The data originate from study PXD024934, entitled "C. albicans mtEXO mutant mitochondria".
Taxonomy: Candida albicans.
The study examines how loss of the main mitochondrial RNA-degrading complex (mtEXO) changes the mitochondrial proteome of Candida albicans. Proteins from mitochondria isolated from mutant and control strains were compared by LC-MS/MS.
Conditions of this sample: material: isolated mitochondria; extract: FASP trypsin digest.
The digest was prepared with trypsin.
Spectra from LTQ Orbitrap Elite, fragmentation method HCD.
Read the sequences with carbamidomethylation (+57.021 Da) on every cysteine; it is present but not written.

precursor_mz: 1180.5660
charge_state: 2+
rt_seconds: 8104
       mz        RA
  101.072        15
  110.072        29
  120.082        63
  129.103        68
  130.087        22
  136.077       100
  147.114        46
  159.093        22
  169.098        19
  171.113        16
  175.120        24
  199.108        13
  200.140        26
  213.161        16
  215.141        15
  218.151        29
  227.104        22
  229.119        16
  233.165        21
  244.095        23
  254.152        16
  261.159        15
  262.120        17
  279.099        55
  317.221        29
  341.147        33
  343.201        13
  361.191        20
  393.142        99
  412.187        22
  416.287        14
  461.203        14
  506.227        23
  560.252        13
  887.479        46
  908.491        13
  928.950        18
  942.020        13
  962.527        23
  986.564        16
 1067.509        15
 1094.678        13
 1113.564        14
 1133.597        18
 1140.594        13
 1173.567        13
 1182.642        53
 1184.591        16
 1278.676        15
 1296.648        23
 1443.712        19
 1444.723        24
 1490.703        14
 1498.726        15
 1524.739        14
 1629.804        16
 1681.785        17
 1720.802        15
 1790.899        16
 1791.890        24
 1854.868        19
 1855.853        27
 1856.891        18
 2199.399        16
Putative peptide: YDNLPENAFYM[+15.9949]VGGIEDVVAK (confidence 0.99)
Molecular formula: C106H158N24O35S | Calculated monoisotopic mass: 2359.1042 Da | Precursor error: +5.6 ppm | Bond coverage: 12 of 20 | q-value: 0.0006 | Source protein: ATP synthase subunit beta (ATP2, A0A1D8PKZ9) | Location: 475-495 | Taxon: Candida albicans | Measured neutral mass: 2359.117 Da | Residues whose order the peaks leave open: Y1-D2, P5-A8, G13-D17
Fragment matches:
- immonium Y, 136.077
- b3, 393.142
- y1-18, 129.103
- immonium F, 120.082
- b2, 279.099
- y1, 147.114
- y9, 887.479
- int. PEN, 341.147
- y2, 218.151
- y3, 317.221
- y2-18, 200.140
- y13 13C, 1444.723
- y17-64 13C, 1791.890
- y12, 1296.648
- b4, 506.227
- y1-17, 130.087
- int. PENA, 412.187
- y17, 1854.868
- y13, 1443.712
- y11, 1133.597
- y17-64, 1790.899
- y10, 986.564
- y4, 416.287